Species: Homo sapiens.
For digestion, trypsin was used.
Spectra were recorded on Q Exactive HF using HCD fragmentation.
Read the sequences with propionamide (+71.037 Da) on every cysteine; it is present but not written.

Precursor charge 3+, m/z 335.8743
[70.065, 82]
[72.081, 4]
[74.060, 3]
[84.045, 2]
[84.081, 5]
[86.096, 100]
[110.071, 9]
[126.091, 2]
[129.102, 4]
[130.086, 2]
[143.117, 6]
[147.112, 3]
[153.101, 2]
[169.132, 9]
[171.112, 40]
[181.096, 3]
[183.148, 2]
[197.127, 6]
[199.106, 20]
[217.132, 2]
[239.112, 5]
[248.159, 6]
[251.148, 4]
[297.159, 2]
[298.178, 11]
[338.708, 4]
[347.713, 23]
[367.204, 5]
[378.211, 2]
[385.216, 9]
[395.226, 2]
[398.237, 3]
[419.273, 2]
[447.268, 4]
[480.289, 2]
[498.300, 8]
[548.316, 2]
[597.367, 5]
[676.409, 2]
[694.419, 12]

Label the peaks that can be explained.
147.112 = y1+ +K | 74.060 = y1++ | 248.159 = y2+ +T | 385.216 = y3+ +H | 498.300 = y4+ +I | 597.367 = y5+ +V | 694.419 = y6+ +P | 347.713 = y6++ | 398.237 = y7++ +T | 298.178 = y8+++ +P | 129.102 = y1-H2O+ | 130.086 = y1-NH3+ | 367.204 = y3-H2O+ | 480.289 = y4-H2O+ | 676.409 = y6-H2O+ | 338.708 = y6-H2O++ | 183.148 = a2+ | 169.132 = internal PV-CO | 171.112 = internal PT-CO | 181.096 = internal PT-H2O | 197.127 = internal PV | 199.106 = internal PT | 239.112 = internal HT | 251.148 = internal IH | 395.226 = internal PTPV | 447.268 = internal PVIH | 548.316 = internal PVIHT | 70.065 = imm(P) | 72.081 = imm(V) | 84.081 = imm(K-NH3) | 86.096 = imm(L/I) | 110.071 = imm(H)

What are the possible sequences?
IPTPVIHTK, 0.99